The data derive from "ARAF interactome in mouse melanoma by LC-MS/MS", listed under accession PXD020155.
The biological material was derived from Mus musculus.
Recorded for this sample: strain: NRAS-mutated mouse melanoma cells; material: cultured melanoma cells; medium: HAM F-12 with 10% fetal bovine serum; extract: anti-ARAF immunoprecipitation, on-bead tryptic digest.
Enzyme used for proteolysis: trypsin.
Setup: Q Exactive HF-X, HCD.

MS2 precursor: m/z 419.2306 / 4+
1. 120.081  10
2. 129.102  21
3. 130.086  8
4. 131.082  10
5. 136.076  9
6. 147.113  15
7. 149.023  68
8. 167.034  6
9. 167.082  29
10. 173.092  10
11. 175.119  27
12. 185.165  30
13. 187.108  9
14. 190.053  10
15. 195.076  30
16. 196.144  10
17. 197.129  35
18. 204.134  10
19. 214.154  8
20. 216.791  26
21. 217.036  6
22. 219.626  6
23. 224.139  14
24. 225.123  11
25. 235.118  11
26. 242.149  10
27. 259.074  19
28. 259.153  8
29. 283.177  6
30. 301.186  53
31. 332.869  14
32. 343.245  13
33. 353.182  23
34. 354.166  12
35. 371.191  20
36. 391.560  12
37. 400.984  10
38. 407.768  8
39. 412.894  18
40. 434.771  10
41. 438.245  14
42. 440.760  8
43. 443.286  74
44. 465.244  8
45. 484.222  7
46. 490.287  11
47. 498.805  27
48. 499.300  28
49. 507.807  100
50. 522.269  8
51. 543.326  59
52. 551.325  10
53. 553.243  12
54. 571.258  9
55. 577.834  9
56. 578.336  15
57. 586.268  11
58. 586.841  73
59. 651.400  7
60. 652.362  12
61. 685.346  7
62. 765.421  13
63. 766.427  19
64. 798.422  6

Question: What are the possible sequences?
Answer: QLEMSAEAERLKLR (very strong)

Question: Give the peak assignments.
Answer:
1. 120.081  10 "n/a"
2. 129.102  21 "n/a"
3. 130.086  8 "n/a"
4. 131.082  10 "n/a"
5. 136.076  9 "n/a"
6. 147.113  15 "n/a"
7. 149.023  68 "n/a"
8. 167.034  6 "n/a"
9. 167.082  29 "n/a"
10. 173.092  10 "n/a"
11. 175.119  27 "y1+"
12. 185.165  30 "n/a"
13. 187.108  9 "n/a"
14. 190.053  10 "n/a"
15. 195.076  30 "n/a"
16. 196.144  10 "n/a"
17. 197.129  35 "n/a"
18. 204.134  10 "n/a"
19. 214.154  8 "a2+"
20. 216.791  26 "n/a"
21. 217.036  6 "n/a"
22. 219.626  6 "n/a"
23. 224.139  14 "b2-H2O+"
24. 225.123  11 "b2-NH3+"
25. 235.118  11 "n/a"
26. 242.149  10 "b2+"
27. 259.074  19 "n/a"
28. 259.153  8 "n/a"
29. 283.177  6 "n/a"
30. 301.186  53 "n/a"
31. 332.869  14 "n/a"
32. 343.245  13 "y5++"
33. 353.182  23 "b3-H2O+"
34. 354.166  12 "b3-NH3+"
35. 371.191  20 "b3+"
36. 391.560  12 "y10+++"
37. 400.984  10 "n/a"
38. 407.768  8 "y6++"
39. 412.894  18 "n/a"
40. 434.771  10 "y7-NH3++"
41. 438.245  14 "n/a"
42. 440.760  8 "n/a"
43. 443.286  74 "y7++"
44. 465.244  8 "n/a"
45. 484.222  7 "b4-H2O+"
46. 490.287  11 "n/a"
47. 498.805  27 "y8-H2O++"
48. 499.300  28 "n/a"
49. 507.807  100 "y8++"
50. 522.269  8 "n/a"
51. 543.326  59 "y9++"
52. 551.325  10 "n/a"
53. 553.243  12 "n/a"
54. 571.258  9 "b5-H2O+"
55. 577.834  9 "y10-H2O++"
56. 578.336  15 "n/a"
57. 586.268  11 "n/a"
58. 586.841  73 "y10++"
59. 651.400  7 "n/a"
60. 652.362  12 "y11++"
61. 685.346  7 "b12-NH3++"
62. 765.421  13 "n/a"
63. 766.427  19 "n/a"
64. 798.422  6 "n/a"